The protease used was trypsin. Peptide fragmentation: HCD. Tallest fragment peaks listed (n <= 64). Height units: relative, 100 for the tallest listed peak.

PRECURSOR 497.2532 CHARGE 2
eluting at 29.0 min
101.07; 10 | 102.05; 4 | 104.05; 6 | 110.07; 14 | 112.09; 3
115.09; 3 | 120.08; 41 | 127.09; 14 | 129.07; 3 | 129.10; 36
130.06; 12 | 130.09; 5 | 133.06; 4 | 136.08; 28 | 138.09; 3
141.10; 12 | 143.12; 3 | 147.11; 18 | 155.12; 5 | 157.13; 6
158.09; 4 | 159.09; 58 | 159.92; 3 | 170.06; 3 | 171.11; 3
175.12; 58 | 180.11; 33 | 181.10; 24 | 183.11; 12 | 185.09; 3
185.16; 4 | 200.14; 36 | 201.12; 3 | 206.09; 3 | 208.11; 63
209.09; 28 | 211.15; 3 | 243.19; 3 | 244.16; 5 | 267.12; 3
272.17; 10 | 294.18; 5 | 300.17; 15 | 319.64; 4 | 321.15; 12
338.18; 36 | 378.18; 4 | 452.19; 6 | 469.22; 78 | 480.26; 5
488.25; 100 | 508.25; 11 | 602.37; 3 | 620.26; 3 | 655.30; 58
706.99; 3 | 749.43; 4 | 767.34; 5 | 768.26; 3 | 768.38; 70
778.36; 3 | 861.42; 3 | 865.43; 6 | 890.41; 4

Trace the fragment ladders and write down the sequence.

With a charge of 2+, the precursor at m/z 497.2532 amounts to 992.492 Da as a neutral molecule.

y ions, from the C-terminus, starting at water plus a proton (19.018):
y1 175.12: +156.10 = R
y2 338.18: +163.06 = Y
y3 469.22: +131.04 = M
y4 655.30: +186.08 = W
y5 768.38: +113.08 = L/I
y6 865.43: +97.05 = P
From the last y ion up to MH+: 128.07 = Q

The matched peptide reads QPLWMYR and has a calculated mass of 992.490 Da. The steps do not tell L from I, so the letters chosen there are not shown by the ladders.

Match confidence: 0.99
Peaks accounted for: y1+ 175.12, y2+ 338.18, y3+ 469.22, y4+ 655.30, y5+ 768.38, y6+ 865.43, y1-NH3+ 158.09, y2-NH3+ 321.15, y3-NH3+ 452.19, y4-NH3++ 319.64, b2-H2O+ 208.11, b2-NH3+ 209.09, b4-NH3+ 508.25, a1+ 101.07, parent-H2O++ 488.25, internal PL 211.15, internal LW-CO 272.17, internal LW 300.17, imm(M) 104.05, imm(R-NH3) 112.09, imm(Y) 136.08, imm(W) 159.09